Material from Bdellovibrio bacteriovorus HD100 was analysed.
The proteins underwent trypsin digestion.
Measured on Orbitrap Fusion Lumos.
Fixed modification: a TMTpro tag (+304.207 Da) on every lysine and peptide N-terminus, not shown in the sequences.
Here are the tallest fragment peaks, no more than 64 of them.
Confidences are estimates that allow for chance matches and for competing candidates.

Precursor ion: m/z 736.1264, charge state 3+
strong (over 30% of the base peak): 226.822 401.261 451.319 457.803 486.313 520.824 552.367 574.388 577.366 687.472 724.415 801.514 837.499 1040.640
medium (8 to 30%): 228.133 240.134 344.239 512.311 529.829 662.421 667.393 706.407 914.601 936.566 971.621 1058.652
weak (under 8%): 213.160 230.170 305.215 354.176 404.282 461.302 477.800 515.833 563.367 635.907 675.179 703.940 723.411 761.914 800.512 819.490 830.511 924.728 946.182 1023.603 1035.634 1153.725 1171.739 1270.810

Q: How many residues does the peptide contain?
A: 16 residues.

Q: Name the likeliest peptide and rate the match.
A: VGIINLGSLVVLGDTK (firm, 99%)

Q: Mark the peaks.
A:
mz,ion
451.319,y1 +K
552.367,y2 +T
667.393,y3 +D
724.415,y4 +G
837.499,y5 +L
936.566,y6 +V
1035.634,y7 +V
404.282,b1 +V
461.302,b2 +G
574.388,b3 +I
687.472,b4 +I
801.514,b5 +N
914.601,b6 +L
971.621,b7 +G
1058.652,b8 +S
1171.739,b9 +L
1270.810,b10 +V
706.407,y4-H2O
819.490,y5-H2O
1040.640,b8-H2O
1153.725,b9-H2O
213.160,int(LV)
228.133,int(IN)
305.215,whole tag

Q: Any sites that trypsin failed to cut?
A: None were missed.

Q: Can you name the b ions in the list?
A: b1, b2, b3, b4, b5, b6, b7, b8, b9 and b10.

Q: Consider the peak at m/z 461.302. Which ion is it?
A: The peak at m/z 461.302 belongs to b2, i.e. the first 2 residues (VG), charge 1+.